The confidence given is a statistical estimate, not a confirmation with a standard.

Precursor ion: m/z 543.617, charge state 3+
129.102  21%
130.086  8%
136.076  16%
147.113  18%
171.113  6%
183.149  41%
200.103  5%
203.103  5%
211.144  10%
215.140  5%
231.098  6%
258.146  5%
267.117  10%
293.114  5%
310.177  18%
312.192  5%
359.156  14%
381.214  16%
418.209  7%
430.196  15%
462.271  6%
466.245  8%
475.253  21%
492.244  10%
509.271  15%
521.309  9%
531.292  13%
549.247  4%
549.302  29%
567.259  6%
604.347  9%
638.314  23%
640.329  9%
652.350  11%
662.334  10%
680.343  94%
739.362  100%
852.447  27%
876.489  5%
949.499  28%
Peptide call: KYGISMPITEQAYK
Confidence: almost certain, 99%
Mods: none | Elemental formula: C74H117N17O22S | Explained intensity: 94% | Bond coverage: 10 of 13 | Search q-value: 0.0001 | Organism: Dehalobacter restrictus | Measured neutral mass: 1627.829 Da | Residues the ladder does not order: K1-I4
Annotation:
| m/z | ion |
|---|---|
| 129.10 | y1-H2O |
| 130.09 | y1-NH3 |
| 136.08 | Imm-Y |
| 147.11 | y1 |
| 171.11 | internal GI |
| 183.15 | internal PI-CO |
| 200.10 | internal QA |
| 203.10 | internal TE-CO |
| 211.14 | internal PI |
| 215.14 | internal IT |
| 231.10 | internal TE |
| 258.15 | internal GIS |
| 310.18 | y2 |
| 312.19 | internal PIT |
| 359.16 | internal TEQ |
| 381.21 | y3 |
| 418.21 | y7-NH3²⁺ |
| 430.20 | internal TEQA |
| 462.27 | b4 |
| 466.25 | y8-H2O²⁺ |
| 475.25 | y8²⁺ |
| 492.24 | y4-NH3 |
| 509.27 | y4 |
| 521.31 | a5 |
| 531.29 | b5-H2O |
| 549.30 | b5 |
| 638.31 | y5 |
| 640.33 | internal PITEQA |
| 652.35 | a6 |
| 662.33 | b6-H2O |
| 680.34 | b6 |
| 739.36 | y6 |
| 852.45 | y7 |
| 949.50 | y8 |

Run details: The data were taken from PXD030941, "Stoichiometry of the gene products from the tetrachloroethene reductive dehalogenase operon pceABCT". The sample is from Dehalobacter restrictus. Protease: trypsin. Instrument: Orbitrap Exploris 480; fragmentation: HCD.